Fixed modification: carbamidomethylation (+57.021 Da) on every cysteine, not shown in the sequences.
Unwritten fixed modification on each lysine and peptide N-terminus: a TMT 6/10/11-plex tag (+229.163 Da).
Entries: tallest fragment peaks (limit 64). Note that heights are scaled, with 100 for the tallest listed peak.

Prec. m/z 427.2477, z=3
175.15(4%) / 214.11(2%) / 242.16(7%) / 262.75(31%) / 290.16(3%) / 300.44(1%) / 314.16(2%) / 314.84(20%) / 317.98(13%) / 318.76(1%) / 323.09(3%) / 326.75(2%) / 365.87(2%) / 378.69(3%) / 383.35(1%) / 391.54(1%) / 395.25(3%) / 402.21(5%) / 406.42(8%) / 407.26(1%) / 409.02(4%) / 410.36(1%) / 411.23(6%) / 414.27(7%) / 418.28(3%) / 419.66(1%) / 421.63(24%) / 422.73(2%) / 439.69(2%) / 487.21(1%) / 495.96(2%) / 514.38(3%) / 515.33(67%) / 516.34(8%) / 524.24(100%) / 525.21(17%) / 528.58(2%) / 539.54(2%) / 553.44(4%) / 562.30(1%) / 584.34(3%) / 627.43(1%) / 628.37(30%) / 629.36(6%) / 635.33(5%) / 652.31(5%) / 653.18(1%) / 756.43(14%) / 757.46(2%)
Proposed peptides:
#1 TALLQPHDR (high, 99%)
Modifications: only the fixed ones
Intensity explained: 82%
Cleavages seen: 6 of 8
Protein: Serine hydroxymethyltransferase (Shmt2, A6HQW0)
Species: Rattus norvegicus
Neutral mass: 1278.721 Da
Cleavage: one end was not made by the enzyme
Residues whose order the peaks leave open: T1-A2, P6-H7
Assigned peaks: {"y1+": 175.15, "y4++": 262.75, "y2+": 290.16, "b4++": 314.84, "y5-H2O++ or y5-NH3++": 317.98, "b5++": 378.69, "b2+": 402.21, "b6-H2O++": 418.28, "precursor-H2O+++": 421.63, "b3+": 515.33, "b3+ isotope": 516.34, "y4+": 524.24, "y4+ isotope": 525.21, "b8++": 553.44, "b4+": 628.37, "b4+ isotope": 629.36, "y5+": 652.31, "y5+ isotope": 653.18, "b5+": 756.43, "b5+ isotope": 757.46}

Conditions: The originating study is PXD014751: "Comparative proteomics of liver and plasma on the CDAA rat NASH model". The sample was taken from Rattus norvegicus. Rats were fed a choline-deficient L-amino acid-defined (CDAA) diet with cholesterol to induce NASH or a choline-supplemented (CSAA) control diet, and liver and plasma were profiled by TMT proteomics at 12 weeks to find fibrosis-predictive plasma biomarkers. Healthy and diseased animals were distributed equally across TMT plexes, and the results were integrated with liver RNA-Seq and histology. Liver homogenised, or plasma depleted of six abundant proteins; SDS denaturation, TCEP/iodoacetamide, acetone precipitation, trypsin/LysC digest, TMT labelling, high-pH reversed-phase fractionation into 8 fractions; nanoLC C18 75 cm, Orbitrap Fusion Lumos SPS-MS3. Conditions of this sample: strain: Han Wistar (RjHan:WI); time: 12 weeks on diet; diet: CDAA and CSAA animals mixed in one TMT plex. Cleaved with trypsin. Spectra were recorded on Orbitrap Fusion Lumos using CID fragmentation. MS2 resolution: low (0.5 m/z tolerance).